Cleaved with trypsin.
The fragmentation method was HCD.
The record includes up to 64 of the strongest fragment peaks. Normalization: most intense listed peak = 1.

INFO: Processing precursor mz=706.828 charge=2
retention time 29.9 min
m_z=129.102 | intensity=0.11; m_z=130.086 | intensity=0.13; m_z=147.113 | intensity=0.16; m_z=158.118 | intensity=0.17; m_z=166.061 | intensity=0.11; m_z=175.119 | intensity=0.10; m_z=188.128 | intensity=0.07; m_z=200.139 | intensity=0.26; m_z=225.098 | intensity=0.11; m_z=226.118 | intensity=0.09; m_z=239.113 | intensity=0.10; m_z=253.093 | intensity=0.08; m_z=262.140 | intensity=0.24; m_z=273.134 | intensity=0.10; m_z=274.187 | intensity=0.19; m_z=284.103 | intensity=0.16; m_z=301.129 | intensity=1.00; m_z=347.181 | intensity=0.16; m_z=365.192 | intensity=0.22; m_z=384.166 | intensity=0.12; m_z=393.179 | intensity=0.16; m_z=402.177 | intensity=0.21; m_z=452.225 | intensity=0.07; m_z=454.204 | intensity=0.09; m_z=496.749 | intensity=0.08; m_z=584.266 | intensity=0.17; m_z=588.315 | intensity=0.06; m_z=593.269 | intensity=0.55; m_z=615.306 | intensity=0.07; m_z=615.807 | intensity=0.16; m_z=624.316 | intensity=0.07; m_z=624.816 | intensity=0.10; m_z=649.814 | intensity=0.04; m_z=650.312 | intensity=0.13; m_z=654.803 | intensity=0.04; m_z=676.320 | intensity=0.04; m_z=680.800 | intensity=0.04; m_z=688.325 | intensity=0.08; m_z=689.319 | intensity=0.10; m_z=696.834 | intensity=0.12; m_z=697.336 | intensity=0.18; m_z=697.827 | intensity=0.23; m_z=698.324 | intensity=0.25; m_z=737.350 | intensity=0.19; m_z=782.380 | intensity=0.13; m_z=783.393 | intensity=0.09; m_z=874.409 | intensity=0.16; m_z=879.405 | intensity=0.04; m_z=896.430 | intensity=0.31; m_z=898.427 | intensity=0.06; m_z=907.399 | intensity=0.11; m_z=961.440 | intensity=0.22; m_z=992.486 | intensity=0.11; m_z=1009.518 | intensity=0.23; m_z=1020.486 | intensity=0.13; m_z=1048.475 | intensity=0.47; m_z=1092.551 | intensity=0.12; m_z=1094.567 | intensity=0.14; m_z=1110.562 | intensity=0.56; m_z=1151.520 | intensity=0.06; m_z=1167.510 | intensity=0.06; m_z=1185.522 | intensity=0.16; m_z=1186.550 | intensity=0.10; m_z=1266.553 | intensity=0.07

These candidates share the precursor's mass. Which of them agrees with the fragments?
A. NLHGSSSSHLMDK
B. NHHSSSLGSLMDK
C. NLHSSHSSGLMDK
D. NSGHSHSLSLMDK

Answer: C
Counting the matched b and y ions gives 13 for A, 10 for B, 19 for C and 9 for D.

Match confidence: 0.99
Labelled peaks:
- 593.269: y11++
- 1048.475: y10
- 200.139: a2
- 698.324: prec-NH3++
- 262.140: y2
- 697.827: prec-H2O++
- 365.192: b3
- 961.440: y9
- 737.350: y7
- 584.266: y11-H2O++
- 874.409: y8
- 393.179: y3
- 347.181: b3-H2O
- 147.113: y1
- 1185.522: y11
- 130.086: y1-NH3
- 1020.486: b10
- 650.312: y6
- 225.098: int HS
- 907.399: b9
- 129.102: y1-H2O
- 992.486: a10
- 454.204: b9++
- 452.225: b4
- 1266.553: b12
- 1151.520: b11
- 1167.510: y11-H2O
- 676.320: b6
- 649.814: y12++
- 879.405: a9